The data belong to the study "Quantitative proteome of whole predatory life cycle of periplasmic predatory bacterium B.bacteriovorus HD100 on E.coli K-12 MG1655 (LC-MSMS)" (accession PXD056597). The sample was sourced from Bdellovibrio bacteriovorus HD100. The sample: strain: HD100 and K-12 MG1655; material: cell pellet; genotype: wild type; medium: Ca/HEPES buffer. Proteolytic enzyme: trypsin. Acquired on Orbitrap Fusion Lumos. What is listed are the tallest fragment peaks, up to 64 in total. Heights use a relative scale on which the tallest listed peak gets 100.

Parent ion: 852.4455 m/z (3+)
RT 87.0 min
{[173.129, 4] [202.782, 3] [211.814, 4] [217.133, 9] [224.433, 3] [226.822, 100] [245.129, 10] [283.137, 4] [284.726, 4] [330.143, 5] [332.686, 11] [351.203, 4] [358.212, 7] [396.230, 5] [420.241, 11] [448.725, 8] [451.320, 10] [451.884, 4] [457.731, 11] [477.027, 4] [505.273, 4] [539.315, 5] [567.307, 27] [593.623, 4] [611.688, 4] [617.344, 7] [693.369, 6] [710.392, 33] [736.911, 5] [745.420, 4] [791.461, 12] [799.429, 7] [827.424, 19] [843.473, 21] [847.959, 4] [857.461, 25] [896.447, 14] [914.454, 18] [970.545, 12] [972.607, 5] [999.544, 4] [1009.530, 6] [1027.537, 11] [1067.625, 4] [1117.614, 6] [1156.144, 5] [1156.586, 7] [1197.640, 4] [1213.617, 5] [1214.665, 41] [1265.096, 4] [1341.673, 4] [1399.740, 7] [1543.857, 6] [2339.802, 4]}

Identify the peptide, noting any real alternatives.
- [TMTpro]-DFPYSLEGQPFIFPTIHSR: confident, 99%

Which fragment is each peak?
217.13: internal-FP-28; 245.13: internal-FP; 358.21: internal-PFI; 420.24: b1; 539.32: a2; 567.31: b2; 693.37: y6-17; 710.39: y6; 799.43: a4; 827.42: b4; 857.46: y7; 896.45: b5-18; 914.45: b5; 970.55: y8; 999.54: a6; 1009.53: b6-18; 1027.54: b6; 1117.61: y9; 1156.59: b7; 1197.64: y10-17; 1213.62: b8; 1214.67: y10; 1341.67: b9; 1399.74: y12

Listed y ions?
y6, y7, y8, y9, y10 and y12.

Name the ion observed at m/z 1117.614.
You are looking at y9 at m/z 1117.614, which corresponds to the last 9 residues (FIFPTIHSR), charge 1+.

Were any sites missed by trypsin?
There are none.